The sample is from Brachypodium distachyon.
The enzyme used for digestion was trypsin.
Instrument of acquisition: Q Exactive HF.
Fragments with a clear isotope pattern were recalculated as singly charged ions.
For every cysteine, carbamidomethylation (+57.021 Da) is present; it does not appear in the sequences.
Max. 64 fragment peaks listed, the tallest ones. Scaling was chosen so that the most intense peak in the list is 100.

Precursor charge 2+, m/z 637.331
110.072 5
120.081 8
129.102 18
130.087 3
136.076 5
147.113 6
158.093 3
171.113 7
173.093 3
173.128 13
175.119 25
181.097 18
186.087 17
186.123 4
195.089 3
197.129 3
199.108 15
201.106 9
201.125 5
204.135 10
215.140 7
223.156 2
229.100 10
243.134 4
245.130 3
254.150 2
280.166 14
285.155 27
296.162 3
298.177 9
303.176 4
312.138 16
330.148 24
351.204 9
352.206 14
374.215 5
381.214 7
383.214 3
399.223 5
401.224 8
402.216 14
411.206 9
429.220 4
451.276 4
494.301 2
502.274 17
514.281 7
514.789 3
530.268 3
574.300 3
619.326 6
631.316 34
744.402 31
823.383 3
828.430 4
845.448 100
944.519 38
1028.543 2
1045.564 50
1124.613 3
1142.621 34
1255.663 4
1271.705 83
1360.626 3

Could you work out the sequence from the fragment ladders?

With a charge of 2+, the precursor at m/z 637.331 amounts to 1272.647 Da as a neutral molecule.

Reading the y ions from the C-terminus, with water plus a proton (19.018) as the start:
y1 175.119: +156.101 = R
y2 303.176: +128.057 = Q
y3 374.215: +71.039 = A
y4 502.274: +128.059 = Q
y5 631.316: +129.042 = E
y6 744.402: +113.086 = L/I
y7 845.448: +101.046 = T
y8 944.519: +99.071 = V
y9 1045.564: +101.045 = T
y10 1142.621: +97.057 = P
From the final y ion to the whole peptide (MH+): 131.03 = M

b series, N-terminal end first, starting from the mass of a proton (1.007):
b2 229.100: +228.093 = tentatively D + L/I, or E + V, or M + P, or N + N, order unknown
b3 330.148: +101.048 = T
b4 429.220: +99.072 = V
b5 530.268: +101.048 = T

Match: MPTVTIEQAQR, calculated mass 1272.650 Da. Telling L from I takes more than these masses.

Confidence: high
Peak assignments: 175.119 = y1, 303.176 = y2, 374.215 = y3, 502.274 = y4, 631.316 = y5, 744.402 = y6, 845.448 = y7, 944.519 = y8, 1045.564 = y9, 1142.621 = y10, 229.100 = b2, 330.148 = b3, 429.220 = b4, 530.268 = b5, 158.093 = y1-NH3, 828.430 = y7-NH3, 1028.543 = y9-NH3, 514.281 = y9-H2O 2+, 1124.613 = y10-H2O, 312.138 = b3-H2O, 411.206 = b4-H2O, 201.106 = a2, 401.224 = a4, 171.113 = internal-PT-CO, 173.128 = internal-TV-CO, 181.097 = internal-PT-H2O, 197.129 = internal-TI-H2O, 199.108 = internal-PT, 201.125 = internal-TV, 215.140 = internal-TI, 243.134 = internal-IE, 280.166 = internal-PTV-H2O, 298.177 = internal-PTV, 399.223 = internal-PTVT